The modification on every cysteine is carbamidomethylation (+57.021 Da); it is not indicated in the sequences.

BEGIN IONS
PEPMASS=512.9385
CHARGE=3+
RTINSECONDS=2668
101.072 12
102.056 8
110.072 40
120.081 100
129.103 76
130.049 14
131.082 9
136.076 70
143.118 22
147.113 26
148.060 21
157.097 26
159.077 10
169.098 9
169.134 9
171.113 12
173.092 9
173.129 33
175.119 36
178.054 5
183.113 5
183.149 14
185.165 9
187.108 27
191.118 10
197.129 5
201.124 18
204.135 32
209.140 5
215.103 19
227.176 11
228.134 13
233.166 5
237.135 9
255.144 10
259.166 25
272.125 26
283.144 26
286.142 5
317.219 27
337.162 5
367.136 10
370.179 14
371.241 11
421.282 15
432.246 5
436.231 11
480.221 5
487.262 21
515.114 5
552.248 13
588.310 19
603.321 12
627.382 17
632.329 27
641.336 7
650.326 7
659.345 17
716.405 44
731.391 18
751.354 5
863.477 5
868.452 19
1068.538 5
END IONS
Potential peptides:
1) VGVDVAQHVAEDLGK, probability 99%
Modifications: none
Calculated mass: 1535.7944 Da
Precursor mass error: -0.5 ppm
Cleavages seen: 8 of 14
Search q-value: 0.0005
Organism: Mus musculus
Specificity: one end was not made by the enzyme
Residues the ladder does not order: V1-G2, V3-Q7, A10-E11
Fragment annotation:
  129.103 a2
  110.072 imm(H)
  204.135 y2
  632.329 y6
  317.219 y3
  187.108 y2-NH3
  147.113 y1
  272.125 internal GVD
  157.097 b2
  868.452 y8
  731.391 y7
  101.072 imm(Q)
  436.231 internal VAQH
  102.056 imm(E)
  337.162 internal AQH
  432.246 y4
  286.142 internal DVA

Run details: The sample was obtained from Mus musculus. Peptides were produced with trypsin as the protease. Data were collected on Q Exactive HF.